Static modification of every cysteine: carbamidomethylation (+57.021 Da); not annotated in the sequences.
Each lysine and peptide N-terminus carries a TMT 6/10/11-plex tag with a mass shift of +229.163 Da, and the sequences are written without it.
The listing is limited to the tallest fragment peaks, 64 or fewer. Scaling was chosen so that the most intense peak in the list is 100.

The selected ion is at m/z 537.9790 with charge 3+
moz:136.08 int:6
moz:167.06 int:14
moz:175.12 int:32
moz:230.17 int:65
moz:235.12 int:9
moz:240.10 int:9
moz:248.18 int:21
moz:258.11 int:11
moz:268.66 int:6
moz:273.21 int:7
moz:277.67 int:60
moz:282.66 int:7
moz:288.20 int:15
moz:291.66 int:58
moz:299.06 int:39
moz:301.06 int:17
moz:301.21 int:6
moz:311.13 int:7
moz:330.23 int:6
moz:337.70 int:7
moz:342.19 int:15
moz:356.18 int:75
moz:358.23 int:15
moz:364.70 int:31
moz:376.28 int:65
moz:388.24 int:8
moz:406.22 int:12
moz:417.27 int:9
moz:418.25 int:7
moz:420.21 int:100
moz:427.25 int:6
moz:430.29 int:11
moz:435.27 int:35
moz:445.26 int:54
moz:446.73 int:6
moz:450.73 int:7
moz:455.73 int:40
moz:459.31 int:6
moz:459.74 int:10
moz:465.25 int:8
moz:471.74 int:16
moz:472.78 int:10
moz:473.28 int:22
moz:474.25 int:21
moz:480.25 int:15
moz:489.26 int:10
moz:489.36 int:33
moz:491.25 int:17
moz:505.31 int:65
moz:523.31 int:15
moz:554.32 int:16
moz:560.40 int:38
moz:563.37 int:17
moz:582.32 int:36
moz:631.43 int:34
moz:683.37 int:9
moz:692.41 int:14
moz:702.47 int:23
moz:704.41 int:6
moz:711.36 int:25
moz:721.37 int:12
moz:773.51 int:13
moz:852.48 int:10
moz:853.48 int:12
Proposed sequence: GASHEQAAAALK
P(correct): 0.99
PTMs: only the fixed ones | Formula: C64[13C]8H120N18[15N]2O21 | Theoretical neutral mass: 1610.9146 Da | Precursor mass error: +0.4 ppm | Intensity explained: 55% | Organism: Homo sapiens | Observed mass: 1610.915 Da | Residues the ladder does not order: G1-A2
Peak labels: b6²⁺ 420.21 | b5²⁺ 356.18 | cleaved tag 230.17 | y1 376.28 | b4²⁺ 291.66 | b3 445.26 | b7²⁺ 455.73 | y3 560.40 | b4 582.32 | y4 631.43 | y2 489.36 | b5 711.36 | y5 702.47 | b8²⁺ 491.25 | a4 554.32 | b2 358.23 | y6 773.51 | internal EQ 258.11 | internal EQ-H2O 240.10 | a3 417.27 | a5 683.37 | b4-H2O²⁺ 282.66 | b7-H2O²⁺ 446.73 | b3-H2O 427.25 | a2 330.23

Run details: Sample from Homo sapiens. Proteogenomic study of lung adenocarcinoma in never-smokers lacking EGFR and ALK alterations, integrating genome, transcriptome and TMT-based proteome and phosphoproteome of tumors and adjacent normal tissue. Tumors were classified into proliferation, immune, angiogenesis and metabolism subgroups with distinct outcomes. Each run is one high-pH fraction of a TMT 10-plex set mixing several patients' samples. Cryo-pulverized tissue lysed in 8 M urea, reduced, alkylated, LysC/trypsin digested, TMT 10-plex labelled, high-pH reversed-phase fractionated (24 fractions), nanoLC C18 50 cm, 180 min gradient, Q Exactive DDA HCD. Proteins were subjected to digestion with trypsin. Recorded with HCD fragmentation (instrument: Q Exactive).